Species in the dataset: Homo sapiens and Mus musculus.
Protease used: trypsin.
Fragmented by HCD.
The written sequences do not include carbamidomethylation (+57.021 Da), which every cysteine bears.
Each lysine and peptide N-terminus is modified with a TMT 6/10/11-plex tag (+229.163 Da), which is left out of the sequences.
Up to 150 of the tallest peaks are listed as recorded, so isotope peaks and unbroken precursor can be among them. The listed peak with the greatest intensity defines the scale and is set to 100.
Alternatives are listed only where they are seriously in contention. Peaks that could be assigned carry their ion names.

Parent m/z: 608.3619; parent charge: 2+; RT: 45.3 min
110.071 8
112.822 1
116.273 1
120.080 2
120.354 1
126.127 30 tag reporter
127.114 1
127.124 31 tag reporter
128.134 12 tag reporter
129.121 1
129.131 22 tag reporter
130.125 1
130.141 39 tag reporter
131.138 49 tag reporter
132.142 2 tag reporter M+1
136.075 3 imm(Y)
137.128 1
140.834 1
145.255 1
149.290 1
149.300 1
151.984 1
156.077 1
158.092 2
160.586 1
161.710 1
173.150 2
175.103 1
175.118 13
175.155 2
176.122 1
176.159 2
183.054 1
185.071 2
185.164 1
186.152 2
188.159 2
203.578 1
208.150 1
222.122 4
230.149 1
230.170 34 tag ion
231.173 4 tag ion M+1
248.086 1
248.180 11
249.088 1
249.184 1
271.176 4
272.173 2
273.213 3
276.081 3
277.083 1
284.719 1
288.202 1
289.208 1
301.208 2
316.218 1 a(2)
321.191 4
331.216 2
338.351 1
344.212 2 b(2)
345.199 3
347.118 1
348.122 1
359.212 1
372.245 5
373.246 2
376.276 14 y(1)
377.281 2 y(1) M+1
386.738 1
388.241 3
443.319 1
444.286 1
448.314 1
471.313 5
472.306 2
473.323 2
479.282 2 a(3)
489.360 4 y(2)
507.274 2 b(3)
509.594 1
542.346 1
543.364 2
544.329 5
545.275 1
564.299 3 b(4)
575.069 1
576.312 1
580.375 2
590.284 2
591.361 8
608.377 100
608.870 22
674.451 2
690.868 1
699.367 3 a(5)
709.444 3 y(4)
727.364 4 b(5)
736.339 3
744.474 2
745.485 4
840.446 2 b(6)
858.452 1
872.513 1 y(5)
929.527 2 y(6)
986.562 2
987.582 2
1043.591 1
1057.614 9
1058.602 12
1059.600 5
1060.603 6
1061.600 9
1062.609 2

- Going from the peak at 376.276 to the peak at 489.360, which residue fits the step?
  The peaks are 113.084 apart, matching leucine or isoleucine (L/I) with residue mass 113.084.

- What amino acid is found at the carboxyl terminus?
  Residue: lysine (K).

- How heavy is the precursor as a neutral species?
  Mass (neutral) 1214.709 Da, computed as (m/z − 1.00728) × 2.

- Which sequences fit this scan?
  GGYGYLK
Confidence in the match: firm

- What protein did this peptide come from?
  Isobutyryl-CoA dehydrogenase, mitochondrial (ACAD8, Q9UKU7, Homo sapiens), residues 374 to 380; the same sequence is also encoded elsewhere (other genes: 2).

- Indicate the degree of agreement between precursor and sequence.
  Using the theoretical m/z of 608.3605, one obtains an error of +2.3 ppm.

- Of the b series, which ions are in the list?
  b2, b3, b4, b5 and b6.

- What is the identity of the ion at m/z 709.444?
  m/z 709.444 is identified as y(4), representing the last 4 residues (GYLK), charge 1+.